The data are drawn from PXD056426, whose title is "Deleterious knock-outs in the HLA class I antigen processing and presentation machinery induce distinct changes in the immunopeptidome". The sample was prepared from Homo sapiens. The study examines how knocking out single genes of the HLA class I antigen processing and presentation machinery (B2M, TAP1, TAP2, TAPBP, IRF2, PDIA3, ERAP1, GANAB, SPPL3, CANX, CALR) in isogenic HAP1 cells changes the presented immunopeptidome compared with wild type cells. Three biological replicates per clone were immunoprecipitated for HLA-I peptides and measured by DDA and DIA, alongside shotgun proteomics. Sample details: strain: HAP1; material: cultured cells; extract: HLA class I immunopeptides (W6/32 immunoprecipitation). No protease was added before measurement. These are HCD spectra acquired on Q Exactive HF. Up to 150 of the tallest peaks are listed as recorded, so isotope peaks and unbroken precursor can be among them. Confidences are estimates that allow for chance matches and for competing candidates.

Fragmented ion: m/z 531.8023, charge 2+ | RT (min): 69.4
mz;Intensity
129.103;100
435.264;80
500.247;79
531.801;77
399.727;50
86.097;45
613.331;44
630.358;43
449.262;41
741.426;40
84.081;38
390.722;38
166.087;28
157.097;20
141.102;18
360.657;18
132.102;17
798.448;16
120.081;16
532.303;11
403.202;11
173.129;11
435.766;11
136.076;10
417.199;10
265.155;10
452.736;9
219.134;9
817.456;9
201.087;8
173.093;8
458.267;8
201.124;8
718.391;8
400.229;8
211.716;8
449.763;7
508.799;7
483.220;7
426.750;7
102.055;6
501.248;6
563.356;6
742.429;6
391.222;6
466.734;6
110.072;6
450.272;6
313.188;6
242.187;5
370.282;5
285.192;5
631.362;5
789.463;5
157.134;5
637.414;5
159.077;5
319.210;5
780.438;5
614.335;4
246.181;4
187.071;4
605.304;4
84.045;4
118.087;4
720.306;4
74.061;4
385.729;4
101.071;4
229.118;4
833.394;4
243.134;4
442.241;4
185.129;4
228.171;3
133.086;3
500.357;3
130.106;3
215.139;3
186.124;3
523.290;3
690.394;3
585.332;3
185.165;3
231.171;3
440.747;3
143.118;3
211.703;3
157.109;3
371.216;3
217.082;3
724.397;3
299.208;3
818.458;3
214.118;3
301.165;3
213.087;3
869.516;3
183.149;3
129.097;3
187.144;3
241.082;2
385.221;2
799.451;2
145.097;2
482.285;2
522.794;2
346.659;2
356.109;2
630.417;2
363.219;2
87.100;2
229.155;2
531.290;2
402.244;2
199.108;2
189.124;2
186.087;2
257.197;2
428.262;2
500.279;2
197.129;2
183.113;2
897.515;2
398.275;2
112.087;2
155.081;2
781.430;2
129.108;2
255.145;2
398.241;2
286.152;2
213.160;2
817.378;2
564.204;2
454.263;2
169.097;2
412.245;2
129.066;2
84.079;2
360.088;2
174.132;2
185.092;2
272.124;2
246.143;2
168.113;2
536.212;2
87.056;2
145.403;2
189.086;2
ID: REVDIKGVF
Match confidence: 99%
Mods: none; Matched intensity: 59%; Backbone bonds with an ion: 7 of 8; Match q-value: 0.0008; Precursor neutral mass: 1061.590 Da
Peak labels: immonium E-H2O 84.045, immonium K-NH3 84.081, immonium L/I 86.097, immonium L/I iso1 87.100, immonium E 102.055, immonium R-NH3 112.087, immonium F 120.081, internal-GV-CO 129.103, internal-GV-CO iso1 130.106, internal-GV 157.097, y1+ 166.087, internal-KG 186.124, internal-EV-CO 201.124, internal-EV 229.118, internal-IK 242.187, y2+ 265.155, internal-KGV 285.192, b2+ 286.152, internal-IKG 299.208, b6++ 371.216, b3+ 385.221, b7-H2O++ 390.722, b7-H2O++ iso1 391.222, internal-IKGV 398.275, b7++ 399.727, b7++ iso1 400.229, b8-NH3++ 440.747, b8++ 449.262, b8++ iso1 449.763, y4+ 450.272, b4-NH3+ 483.220, b4+ 500.247, b4+ iso1 501.248, prec-H2O++ 522.794, prec-NH3++ 523.290, prec++ 531.801, prec++ iso1 532.303, y5+ 563.356, b5+ 613.331, b5+ iso1 614.335, b6-NH3+ 724.397, b6+ 741.426, b6+ iso1 742.429, b7-H2O+ 780.438, b7+ 798.448, b7+ iso1 799.451, a8+ 869.516, b8+ 897.515